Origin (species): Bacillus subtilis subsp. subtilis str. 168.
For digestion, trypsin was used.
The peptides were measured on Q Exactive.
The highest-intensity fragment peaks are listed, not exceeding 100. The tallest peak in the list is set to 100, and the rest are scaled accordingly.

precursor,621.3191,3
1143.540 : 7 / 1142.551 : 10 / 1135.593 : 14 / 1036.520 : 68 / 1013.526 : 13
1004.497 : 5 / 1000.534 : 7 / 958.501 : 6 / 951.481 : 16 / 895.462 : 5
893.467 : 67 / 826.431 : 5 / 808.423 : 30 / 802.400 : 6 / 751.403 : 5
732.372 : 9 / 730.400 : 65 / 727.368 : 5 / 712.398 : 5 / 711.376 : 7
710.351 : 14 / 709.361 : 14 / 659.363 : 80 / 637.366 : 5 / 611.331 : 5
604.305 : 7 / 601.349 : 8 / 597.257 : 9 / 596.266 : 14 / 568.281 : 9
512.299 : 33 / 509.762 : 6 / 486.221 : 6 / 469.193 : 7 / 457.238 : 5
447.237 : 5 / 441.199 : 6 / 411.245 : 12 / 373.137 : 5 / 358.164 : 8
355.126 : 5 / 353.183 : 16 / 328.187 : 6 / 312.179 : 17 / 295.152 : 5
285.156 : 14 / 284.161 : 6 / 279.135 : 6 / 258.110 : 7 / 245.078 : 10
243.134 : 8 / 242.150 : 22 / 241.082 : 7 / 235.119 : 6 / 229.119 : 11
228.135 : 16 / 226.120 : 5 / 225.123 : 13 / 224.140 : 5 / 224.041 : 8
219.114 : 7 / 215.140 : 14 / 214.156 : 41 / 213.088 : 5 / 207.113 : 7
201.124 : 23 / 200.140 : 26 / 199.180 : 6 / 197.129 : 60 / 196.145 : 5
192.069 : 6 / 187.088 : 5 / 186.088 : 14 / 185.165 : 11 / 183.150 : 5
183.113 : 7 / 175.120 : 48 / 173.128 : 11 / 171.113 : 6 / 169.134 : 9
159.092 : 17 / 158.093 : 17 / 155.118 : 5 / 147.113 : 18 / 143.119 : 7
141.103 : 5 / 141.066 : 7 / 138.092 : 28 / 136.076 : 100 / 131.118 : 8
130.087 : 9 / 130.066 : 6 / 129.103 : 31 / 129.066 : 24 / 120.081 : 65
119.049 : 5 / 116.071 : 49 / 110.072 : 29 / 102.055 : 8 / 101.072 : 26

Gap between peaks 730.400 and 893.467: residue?
The match is tyrosine (Y): gap 163.067, residue mass 163.063.

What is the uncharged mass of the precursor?
Applying (m/z − 1.00728) × 3 yields 1860.935 Da.

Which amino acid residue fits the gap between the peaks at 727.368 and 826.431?
It works out to 99.063, which fits valine (V) (residue mass 99.068).

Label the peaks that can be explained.
175.120: y(1)+ | 312.179: y(2)+ | 411.245: y(3)+ | 512.299: y(4)+ | 659.363: y(5)+ | 730.400: y(6)+ | 893.467: y(7)+ | 447.237: y(7)++ | 1036.520: y(8)+ | 1135.593: y(9)+ | 242.150: b(2)+ | 727.368: b(6)+ | 826.431: b(7)+ | 158.093: y(1)-NH3+ | 295.152: y(2)-NH3+ | 712.398: y(6)-H2O+ | 509.762: y(8)-H2O++ | 802.400: y(13)-NH3++ | 224.140: b(2)-H2O+ | 225.123: b(2)-NH3+ | 353.183: b(3)-NH3+ | 596.266: b(5)-H2O+ | 597.257: b(5)-NH3+ | 709.361: b(6)-H2O+ | 808.423: b(7)-H2O+ | 951.481: b(8)-H2O+ | 101.072: a(1)+ | 214.156: a(2)+ | 173.128: int TV-CO | 183.113: int TV-H2O | 201.124: int TV | 215.140: int VE(+14.02)-CO | 219.114: int AF | 229.119: int DL | 243.134: int VE(+14.02) | 245.078: int ED | 258.110: int QE | 328.187: int DLV | 355.126: int QED-H2O | 358.164: int EDL | 373.137: int QED | 486.221: int IQED | 102.055: E immonium | 110.072: H immonium | 120.081: F immonium | 136.076: Y immonium

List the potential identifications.
QIQEDLVE(+14.02)YAFTVHR (confidence 90%)

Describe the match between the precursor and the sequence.
The theoretical m/z is 621.3196, which gives an error of -0.8 ppm.

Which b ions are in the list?
b2, b6 and b7.

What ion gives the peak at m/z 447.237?
m/z 447.237 is assigned as y(7)++, that is, the last 7 residues (YAFTVHR), charge 2+.